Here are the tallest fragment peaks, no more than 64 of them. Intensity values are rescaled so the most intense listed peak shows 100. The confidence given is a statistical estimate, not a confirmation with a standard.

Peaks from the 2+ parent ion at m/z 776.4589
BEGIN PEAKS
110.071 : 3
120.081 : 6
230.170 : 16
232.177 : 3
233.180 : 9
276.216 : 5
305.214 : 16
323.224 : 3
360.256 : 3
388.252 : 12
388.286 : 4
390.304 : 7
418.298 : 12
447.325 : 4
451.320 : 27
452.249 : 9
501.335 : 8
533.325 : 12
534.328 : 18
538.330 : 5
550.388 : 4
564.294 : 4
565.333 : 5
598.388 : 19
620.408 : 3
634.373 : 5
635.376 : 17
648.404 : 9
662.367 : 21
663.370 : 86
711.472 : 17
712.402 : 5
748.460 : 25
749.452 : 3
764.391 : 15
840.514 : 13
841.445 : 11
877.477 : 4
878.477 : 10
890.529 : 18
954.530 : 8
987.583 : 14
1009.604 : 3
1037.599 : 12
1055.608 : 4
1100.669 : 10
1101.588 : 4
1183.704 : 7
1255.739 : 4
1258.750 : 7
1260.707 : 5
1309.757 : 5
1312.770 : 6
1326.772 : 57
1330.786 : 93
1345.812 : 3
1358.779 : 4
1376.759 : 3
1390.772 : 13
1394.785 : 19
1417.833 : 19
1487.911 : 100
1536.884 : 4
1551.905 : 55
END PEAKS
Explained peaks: 451.32 [y1 +K(tmtpro)] | 598.39 [y2 +F] | 711.47 [y3 +L] | 840.51 [y4 +E] | 987.58 [y5 +F] | 1100.67 [y6 +L] | 452.25 [b1 +(tmtpro)-M(ox)] | 565.33 [b2 +L] | 712.40 [b3 +F] | 841.45 [b4 +E] | 954.53 [b5 +L] | 1101.59 [b6 +F] | 501.34 [b2-CH4SO] | 648.40 [b3-CH4SO] | 890.53 [b5-CH4SO] | 1037.60 [b6-CH4SO] | 1551.91 [prec] | 120.08 [imm(F)] | 305.21 [intact tag]
Putative IDs: {"(tmtpro)-M(ox)LFELFK(tmtpro)": 0.99}
Mods: a TMTpro tag on the N-terminus, oxidation on M1 and a TMTpro tag on K7 | Explained intensity: 28% | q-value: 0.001 | Termini: one end was not made by the enzyme | Order not fixed by the main ion series: none

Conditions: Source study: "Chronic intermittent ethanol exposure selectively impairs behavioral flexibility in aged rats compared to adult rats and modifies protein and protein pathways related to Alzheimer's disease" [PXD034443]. The sample material stems from Rattus norvegicus. Sample conditions: material: hippocampus; time: aged (70 weeks old at start); tmt mix: ethanol gavage and water gavage rats; fraction: 20. The proteins underwent trypsin digestion. Instrument used: Q Exactive HF.